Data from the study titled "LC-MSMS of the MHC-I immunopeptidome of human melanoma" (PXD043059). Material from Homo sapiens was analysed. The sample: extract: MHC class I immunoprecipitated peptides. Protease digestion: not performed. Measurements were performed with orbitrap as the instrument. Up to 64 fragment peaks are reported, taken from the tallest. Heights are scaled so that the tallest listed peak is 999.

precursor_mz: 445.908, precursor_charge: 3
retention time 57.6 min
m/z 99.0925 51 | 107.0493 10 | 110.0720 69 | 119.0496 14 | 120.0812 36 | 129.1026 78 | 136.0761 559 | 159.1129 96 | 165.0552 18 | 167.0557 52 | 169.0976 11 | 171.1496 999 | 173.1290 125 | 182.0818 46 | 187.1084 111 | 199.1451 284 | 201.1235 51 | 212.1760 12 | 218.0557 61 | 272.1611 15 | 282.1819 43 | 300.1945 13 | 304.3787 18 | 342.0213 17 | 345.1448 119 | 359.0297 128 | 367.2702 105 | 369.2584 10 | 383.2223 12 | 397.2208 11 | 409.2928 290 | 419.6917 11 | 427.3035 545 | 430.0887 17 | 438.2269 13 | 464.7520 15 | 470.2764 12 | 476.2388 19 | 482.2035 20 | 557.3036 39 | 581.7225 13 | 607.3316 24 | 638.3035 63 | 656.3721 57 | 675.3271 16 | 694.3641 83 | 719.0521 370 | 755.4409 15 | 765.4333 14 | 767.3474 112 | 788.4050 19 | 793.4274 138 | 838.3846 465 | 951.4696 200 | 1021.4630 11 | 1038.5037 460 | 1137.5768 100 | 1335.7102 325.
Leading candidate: VVVSLAERHYY
Estimated probability: 99%
Lower-ranked matches: none close
Modifications: none; Molecular formula: C62H94N16O17; Calculated mass: 1334.6983 Da; Share of listed intensity explained: 65%; Bond coverage: 9 of 10; Measured neutral mass: 1334.702 Da; Order not fixed by the main ion series: none
Fragment matches: immonium H 110.0720, immonium Y 136.0761, internal-VS-CO 159.1129, internal-VS-H2O 169.0976, a2 171.1496, internal-SL-CO 173.1290, y1 182.0818, internal-VS 187.1084, b2 199.1451, internal-SL 201.1235, internal-SLA 272.1611, internal-VSL-H2O 282.1819, internal-VSL 300.1945, y2 345.1448, y6++ 419.6917, internal-LAER 470.2764, y7++ 476.2388, y3 482.2035, y4 638.3035, y5 767.3474, y6 838.3846, y7 951.4696, y8 1038.5037, y9 1137.5768, p 1335.7102